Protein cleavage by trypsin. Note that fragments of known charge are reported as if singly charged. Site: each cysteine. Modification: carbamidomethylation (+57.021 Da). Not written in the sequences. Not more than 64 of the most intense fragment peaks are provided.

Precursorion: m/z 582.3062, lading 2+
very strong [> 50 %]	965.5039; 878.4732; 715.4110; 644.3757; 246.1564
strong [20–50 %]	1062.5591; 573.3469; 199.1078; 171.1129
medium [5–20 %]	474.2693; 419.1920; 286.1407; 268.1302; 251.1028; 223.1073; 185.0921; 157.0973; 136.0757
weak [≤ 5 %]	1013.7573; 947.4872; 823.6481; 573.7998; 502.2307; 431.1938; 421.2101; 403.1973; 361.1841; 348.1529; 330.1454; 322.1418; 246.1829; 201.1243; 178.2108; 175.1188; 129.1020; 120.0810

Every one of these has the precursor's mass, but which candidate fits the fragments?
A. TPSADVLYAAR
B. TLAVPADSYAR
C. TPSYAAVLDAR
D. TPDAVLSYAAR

Best fit: C
How many b and y ions does each candidate match? 7 for A, 3 for B, 11 for C and 5 for D.

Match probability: 0.99
Fragment annotation: 136.0757 [imm Y], 157.0973 [internal PS-CO], 171.1129 [a2], 175.1188 [y1], 185.0921 [internal PS], 199.1078 [b2], 223.1073 [internal SY-CO], 246.1564 [y2], 251.1028 [internal SY], 268.1302 [b3-H2O], 286.1407 [b3], 322.1418 [internal SYA], 330.1454 [internal PSY-H2O], 348.1529 [internal PSY], 361.1841 [y3], 419.1920 [internal PSYA], 431.1938 [b4-H2O], 474.2693 [y4], 502.2307 [b5-H2O], 573.7998 [precursor-NH3²⁺], 644.3757 [y6], 715.4110 [y7], 878.4732 [y8], 947.4872 [y9-H2O], 965.5039 [y9], 1062.5591 [y10]